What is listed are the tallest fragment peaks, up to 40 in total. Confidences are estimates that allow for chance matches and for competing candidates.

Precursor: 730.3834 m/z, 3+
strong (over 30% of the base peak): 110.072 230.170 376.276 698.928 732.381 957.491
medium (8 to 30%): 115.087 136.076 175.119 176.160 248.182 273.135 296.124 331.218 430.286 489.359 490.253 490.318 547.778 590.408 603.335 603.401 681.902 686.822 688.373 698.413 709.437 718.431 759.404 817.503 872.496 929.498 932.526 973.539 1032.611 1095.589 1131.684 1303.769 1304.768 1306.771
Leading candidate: [TMT6plex]-MELEPQHYDVDINK[TMT6plex], probability 99%
Mods: a TMT 6/10/11-plex tag on the N-terminus and a TMT 6/10/11-plex tag on K14
Monoisotopic mass: 2188.1240 Da
Mass error: +2.0 ppm
Cleavages seen: 11 of 13
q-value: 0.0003
From protein: Pleckstrin homology domain containing A6 (Plekha6, A0A8I6AI30)
Residues: 1026-1039
Species: Rattus norvegicus
Neutral mass: 2188.128 Da
Stretches of unproven order: M1-E2, P5-Q6
Peak annotations: H immonium at 110.072, Y immonium at 136.076, intact tag at 230.170, y(1) at 376.276, b(2) at 490.253, y(2) at 490.318, b(7)^2 at 547.778, b(3) at 603.335, y(3) at 603.401, b(9)^2 at 686.822, y(4) at 718.431, b(4) at 732.381, y(5) at 817.503, a(6) at 929.498, y(6) at 932.526, b(6) at 957.491, y(7) at 1095.589

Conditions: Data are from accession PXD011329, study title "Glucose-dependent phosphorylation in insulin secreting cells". The sample was obtained from Rattus norvegicus. Sample details: strain: INS-1E; material: cell lysate; medium: Krebs-Ringer bicarbonate HEPES buffer; multiplexed conditions: high glucose 16.7 mM and low glucose 2.5 mM at 5, 30 and 60 min. Proteins were digested with trypsin. Spectrometer: LTQ Orbitrap Elite.